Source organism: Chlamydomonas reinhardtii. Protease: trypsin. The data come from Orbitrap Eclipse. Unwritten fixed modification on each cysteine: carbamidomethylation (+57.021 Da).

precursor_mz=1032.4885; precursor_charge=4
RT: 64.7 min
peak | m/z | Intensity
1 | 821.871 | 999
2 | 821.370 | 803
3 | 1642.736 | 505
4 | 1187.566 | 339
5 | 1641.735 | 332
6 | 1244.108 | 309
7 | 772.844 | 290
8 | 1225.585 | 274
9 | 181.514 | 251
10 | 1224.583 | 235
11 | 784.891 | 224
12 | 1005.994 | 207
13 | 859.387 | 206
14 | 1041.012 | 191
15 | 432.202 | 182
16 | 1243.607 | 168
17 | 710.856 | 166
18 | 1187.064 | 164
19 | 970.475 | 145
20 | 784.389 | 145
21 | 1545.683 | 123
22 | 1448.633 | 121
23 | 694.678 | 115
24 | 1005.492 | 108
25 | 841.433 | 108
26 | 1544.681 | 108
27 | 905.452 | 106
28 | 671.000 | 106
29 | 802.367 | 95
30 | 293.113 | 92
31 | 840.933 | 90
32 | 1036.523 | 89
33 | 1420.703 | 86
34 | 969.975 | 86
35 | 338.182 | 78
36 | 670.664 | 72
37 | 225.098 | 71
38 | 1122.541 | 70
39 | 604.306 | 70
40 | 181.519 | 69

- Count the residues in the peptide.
  Length: 36 residues.

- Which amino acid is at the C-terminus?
  Arginine, written R.

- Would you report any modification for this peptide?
  No reportable modification.

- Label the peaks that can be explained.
  821.871 y14²⁺ M+1
821.370 y14²⁺
1642.736 y14 M+1
1187.566 b21²⁺ M+1
1641.735 y14
1244.108 b22²⁺ M+1
772.844 y13²⁺
1225.585 b11 M+1
1224.583 b11
784.891 b14²⁺ M+1
1005.994 b18²⁺ M+1
859.387 y7
1041.012 b19²⁺
432.202 y3
1243.607 b22²⁺
710.856 b13²⁺
1187.064 b21²⁺
970.475 b17²⁺ M+1
784.389 b14²⁺
1545.683 y13 M+1
1005.492 b18²⁺
841.433 b15²⁺ M+1
1544.681 y13
905.452 b16²⁺
671.000 b18³⁺ M+1
802.367 y6
293.113 YE internal
840.933 b15²⁺
1036.523 b9
1420.703 b13
969.975 b17²⁺
338.182 b3
670.664 b18³⁺
225.098 b2
1122.541 b20²⁺

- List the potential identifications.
  SHLVFSHEVGMPVFLEEAAYELPPPSMCLGPSWPCR
Conf.: secure, 99%

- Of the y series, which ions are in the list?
  y3, y6, y7, y13 and y14.